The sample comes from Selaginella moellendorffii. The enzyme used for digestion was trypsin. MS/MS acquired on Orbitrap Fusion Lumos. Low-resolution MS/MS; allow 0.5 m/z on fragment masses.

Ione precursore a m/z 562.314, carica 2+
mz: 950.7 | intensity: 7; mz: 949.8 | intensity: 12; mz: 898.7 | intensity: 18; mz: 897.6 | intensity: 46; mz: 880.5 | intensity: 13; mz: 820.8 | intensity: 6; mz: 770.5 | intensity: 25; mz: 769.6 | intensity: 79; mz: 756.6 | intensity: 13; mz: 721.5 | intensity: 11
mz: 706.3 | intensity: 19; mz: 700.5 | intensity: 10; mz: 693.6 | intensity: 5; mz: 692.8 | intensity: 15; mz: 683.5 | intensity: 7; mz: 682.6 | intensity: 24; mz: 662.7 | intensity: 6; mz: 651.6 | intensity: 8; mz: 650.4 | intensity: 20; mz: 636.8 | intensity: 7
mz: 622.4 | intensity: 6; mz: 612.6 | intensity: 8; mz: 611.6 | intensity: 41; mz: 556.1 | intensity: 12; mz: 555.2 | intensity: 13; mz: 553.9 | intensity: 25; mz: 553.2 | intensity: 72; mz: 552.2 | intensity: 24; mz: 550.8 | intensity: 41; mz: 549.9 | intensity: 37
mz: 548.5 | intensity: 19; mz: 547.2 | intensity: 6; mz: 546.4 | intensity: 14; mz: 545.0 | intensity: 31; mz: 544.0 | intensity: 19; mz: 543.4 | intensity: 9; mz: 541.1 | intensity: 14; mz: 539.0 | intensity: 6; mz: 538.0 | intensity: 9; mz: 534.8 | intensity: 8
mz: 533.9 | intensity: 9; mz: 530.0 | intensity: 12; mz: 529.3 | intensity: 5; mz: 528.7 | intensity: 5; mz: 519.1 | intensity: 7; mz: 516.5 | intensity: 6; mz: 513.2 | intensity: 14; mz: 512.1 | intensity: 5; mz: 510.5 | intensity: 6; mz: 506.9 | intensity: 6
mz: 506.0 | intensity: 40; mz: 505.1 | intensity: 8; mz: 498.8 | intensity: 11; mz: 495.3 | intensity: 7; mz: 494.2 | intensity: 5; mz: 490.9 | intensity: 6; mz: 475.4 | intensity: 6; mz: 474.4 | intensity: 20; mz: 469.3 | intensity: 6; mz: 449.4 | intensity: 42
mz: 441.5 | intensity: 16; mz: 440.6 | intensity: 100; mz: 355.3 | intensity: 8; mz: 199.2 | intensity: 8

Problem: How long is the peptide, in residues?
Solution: Its length is 10 residues.

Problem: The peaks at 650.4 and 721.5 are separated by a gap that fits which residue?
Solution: The distance between the peaks is 71.1, which fits the residue mass of alanine (A), 71.0.

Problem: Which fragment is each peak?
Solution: 355.3 (b3), 449.4 (y8(2+)), 474.4 (y4), 475.4 (y4 iso1), 506.0 (y9(2+)), 553.2 (p-H2O(2+)), 611.6 (y5), 612.6 (y5 iso1), 650.4 (b6), 651.6 (b6 iso1), 682.6 (y6), 683.5 (y6 iso1), 721.5 (b7), 769.6 (y7), 770.5 (y7 iso1), 897.6 (y8), 898.7 (y8 iso1), 949.8 (b9), 950.7 (b9 iso1)

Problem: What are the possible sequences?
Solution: LLQSAHAVER - 0.99